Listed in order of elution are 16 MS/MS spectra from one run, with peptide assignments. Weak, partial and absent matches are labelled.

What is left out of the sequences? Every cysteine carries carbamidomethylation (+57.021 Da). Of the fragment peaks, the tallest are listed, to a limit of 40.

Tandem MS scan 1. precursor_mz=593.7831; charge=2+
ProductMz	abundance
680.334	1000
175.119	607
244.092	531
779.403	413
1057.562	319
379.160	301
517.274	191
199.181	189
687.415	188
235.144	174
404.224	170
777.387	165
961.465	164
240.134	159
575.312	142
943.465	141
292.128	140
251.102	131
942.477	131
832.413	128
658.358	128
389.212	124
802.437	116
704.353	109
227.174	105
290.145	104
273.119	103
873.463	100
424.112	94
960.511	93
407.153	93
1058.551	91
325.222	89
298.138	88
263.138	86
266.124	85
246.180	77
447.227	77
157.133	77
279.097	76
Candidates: not identified
A peptide near this m/z would explain some peaks: AGDYVYQVDR/2 at m/z 593.28, with y1 175.119, b3 244.092, y2 290.145, y3 389.212, b4 407.153, y4 517.274, y5 680.334, y6 779.403

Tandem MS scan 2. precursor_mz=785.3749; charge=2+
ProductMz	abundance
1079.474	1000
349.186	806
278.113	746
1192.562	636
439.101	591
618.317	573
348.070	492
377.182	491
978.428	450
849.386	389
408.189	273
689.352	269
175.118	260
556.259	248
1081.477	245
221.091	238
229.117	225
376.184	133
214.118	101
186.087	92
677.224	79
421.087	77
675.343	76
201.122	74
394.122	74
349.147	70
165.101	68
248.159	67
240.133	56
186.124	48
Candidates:
#1 YGGVITECAPSTSAR with an M+1 precursor | 0.90
Fragment ions:
175.118 y1
214.118 internal-GGV
221.091 b2
278.113 b3
349.186 a4
377.182 b4
618.317 y6
689.352 y7
849.386 y8
978.428 y9
1079.474 y10
1192.562 y11

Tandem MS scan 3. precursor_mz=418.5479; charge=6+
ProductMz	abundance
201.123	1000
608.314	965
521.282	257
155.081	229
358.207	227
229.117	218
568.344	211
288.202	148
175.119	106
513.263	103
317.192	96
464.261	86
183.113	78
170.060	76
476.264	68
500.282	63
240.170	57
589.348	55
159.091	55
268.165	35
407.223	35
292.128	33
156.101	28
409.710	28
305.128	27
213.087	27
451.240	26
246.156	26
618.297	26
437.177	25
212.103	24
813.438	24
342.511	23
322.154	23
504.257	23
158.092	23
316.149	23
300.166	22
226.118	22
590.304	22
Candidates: not identified

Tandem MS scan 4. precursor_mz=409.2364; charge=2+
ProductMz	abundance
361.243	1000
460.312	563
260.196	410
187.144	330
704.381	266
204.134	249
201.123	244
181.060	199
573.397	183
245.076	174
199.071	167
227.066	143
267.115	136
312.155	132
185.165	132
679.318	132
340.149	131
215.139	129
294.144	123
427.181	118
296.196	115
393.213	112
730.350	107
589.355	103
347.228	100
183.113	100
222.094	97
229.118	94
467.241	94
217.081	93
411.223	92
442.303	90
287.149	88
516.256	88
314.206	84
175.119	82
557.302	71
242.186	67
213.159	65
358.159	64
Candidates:
#1 EDLVTLK | 0.60
#2 another sequence or form | 0.40
Fragment ions:
183.113 internal-VT-H2O
185.165 internal-LV-CO
187.144 internal-TL-CO
201.123 internal-VT
213.159 internal-LV
215.139 internal-TL
217.081 a2
227.066 b2-H2O
229.118 internal-DL
242.186 y2-H2O
245.076 b2
260.196 y2
296.196 internal-LVT-H2O
314.206 internal-LVT
340.149 b3-H2O
358.159 b3
361.243 y3
442.303 y4-H2O
460.312 y4
573.397 y5

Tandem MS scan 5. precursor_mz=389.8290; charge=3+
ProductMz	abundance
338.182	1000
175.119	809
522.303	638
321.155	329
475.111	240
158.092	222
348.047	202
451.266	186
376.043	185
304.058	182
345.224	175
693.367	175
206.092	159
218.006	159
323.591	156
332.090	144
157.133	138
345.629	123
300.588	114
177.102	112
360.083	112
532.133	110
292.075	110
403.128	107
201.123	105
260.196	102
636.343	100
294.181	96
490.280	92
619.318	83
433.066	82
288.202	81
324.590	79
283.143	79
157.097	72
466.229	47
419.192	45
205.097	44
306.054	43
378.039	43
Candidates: unknown

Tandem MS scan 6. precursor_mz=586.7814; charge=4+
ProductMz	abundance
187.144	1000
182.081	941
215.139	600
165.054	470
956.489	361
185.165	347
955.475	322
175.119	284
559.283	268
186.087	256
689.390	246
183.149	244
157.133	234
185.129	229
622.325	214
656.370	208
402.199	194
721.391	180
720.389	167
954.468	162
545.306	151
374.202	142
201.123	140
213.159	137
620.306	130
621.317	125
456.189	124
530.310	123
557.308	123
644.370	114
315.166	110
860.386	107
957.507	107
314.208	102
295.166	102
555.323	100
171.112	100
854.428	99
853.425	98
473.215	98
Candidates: no peptide assigned

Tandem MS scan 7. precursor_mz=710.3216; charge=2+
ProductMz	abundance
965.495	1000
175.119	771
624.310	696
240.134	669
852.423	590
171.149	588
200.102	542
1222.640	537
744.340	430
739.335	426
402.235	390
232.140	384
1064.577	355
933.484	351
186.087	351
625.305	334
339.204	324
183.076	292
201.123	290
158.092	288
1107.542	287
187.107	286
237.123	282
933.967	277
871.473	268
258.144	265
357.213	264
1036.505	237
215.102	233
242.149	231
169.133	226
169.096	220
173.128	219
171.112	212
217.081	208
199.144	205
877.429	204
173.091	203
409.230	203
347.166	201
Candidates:
#1 DAVAEDDMVALDR | 0.40
#2 another sequence or form | 0.60
Fragment ions:
158.092 y1-NH3
175.119 y1
258.144 a3
Probably mixed in: VVGTVLLDGTAYGR/2 at m/z 710.89, with b2 199.144, y2 232.140, b4 357.213, y6 624.310, y7 739.335, y8 852.423, y10 1064.577, y12 1222.640

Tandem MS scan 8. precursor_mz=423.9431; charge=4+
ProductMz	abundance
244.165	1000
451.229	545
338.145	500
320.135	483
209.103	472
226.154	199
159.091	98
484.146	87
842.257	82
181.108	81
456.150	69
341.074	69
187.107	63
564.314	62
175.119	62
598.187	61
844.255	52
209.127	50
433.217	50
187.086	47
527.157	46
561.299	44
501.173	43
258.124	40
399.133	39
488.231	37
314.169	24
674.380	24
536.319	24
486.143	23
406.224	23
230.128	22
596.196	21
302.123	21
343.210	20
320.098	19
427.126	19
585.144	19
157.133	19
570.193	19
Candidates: unidentified

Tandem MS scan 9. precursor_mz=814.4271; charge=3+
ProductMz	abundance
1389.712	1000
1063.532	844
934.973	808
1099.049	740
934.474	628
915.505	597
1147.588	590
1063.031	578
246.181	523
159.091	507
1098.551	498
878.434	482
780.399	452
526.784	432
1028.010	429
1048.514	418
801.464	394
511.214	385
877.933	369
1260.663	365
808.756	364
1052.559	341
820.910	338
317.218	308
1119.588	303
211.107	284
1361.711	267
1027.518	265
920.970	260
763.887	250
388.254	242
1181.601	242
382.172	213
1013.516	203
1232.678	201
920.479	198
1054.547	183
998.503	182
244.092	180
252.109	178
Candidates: unassigned

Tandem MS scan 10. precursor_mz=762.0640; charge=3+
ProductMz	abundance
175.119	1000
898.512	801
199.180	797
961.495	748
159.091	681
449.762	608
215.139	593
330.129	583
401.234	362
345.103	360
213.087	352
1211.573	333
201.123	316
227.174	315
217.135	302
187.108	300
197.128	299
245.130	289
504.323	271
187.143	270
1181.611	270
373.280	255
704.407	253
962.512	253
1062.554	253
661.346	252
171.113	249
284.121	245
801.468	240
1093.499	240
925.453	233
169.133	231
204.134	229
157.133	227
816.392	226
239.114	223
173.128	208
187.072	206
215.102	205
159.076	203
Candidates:
#1 AQDTLGMVSLSPDAPPPVLYGR | 0.90
Fragment ions:
175.119 y1
284.121 internal-PDA
401.234 y7++
449.762 y8++
704.407 y6
801.468 y7
816.392 b8
898.512 y8

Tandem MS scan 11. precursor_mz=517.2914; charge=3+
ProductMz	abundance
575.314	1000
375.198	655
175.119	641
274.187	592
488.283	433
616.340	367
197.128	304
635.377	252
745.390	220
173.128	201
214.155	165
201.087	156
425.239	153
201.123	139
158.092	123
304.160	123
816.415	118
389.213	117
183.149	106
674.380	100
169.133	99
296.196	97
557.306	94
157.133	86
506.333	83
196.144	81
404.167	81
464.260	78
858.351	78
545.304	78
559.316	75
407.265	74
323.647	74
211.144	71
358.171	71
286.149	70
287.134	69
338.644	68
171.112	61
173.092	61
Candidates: no confident match

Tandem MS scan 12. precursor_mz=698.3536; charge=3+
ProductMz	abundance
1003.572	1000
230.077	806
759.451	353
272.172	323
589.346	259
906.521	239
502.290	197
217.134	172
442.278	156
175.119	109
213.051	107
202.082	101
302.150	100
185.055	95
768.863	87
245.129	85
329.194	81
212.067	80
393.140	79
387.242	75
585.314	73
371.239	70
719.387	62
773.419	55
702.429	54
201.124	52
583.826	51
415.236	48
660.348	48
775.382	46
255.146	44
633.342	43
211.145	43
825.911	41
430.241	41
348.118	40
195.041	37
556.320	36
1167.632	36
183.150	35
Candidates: no reliable match

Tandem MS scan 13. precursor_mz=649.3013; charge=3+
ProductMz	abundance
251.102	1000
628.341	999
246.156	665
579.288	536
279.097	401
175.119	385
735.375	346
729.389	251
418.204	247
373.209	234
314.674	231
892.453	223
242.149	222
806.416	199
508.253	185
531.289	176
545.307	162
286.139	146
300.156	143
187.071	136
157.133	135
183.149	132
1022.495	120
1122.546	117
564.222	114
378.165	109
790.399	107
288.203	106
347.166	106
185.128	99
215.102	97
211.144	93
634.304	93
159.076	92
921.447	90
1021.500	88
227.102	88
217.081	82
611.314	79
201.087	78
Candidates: unknown
A peptide near this m/z would explain some peaks: LQFDMSAETDAGVAFDAR/3 at m/z 648.63, with y1 175.119, b2 242.149, y2 246.156, y4 508.253, y5 579.288, y7 735.375, y8 806.416, y9 921.447, y10 1022.495

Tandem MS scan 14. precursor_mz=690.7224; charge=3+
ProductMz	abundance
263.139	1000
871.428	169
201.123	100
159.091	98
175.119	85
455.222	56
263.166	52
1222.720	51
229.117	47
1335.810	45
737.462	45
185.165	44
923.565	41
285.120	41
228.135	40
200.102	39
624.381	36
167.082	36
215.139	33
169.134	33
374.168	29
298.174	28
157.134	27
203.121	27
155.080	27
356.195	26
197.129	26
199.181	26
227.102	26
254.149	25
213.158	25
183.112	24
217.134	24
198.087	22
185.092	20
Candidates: none found

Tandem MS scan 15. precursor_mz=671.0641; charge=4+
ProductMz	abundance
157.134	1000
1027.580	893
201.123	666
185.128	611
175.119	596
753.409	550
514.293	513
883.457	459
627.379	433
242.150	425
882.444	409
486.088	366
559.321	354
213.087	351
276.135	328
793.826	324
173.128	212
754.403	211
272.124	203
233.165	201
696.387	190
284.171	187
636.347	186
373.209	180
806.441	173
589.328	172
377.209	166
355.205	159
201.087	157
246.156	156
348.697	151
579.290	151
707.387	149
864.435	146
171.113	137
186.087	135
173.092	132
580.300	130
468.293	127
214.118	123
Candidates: unidentified

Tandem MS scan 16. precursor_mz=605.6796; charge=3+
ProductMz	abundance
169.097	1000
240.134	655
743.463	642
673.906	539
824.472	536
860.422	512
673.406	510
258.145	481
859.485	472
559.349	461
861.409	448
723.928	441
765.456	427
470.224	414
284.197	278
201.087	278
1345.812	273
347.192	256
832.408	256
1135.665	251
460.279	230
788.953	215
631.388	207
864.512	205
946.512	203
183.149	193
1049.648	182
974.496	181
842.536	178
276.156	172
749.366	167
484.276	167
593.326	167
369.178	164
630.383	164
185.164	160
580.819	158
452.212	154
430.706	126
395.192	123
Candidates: unidentified

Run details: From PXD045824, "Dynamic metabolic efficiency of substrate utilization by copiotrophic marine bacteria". The study's record names Alteromonas macleodii and Ruegeria pomeroyi DSS-3. Sample conditions: strain: DSS-3; material: cells; medium: acetate. The digestion used trypsin. The instrument used was Orbitrap Fusion.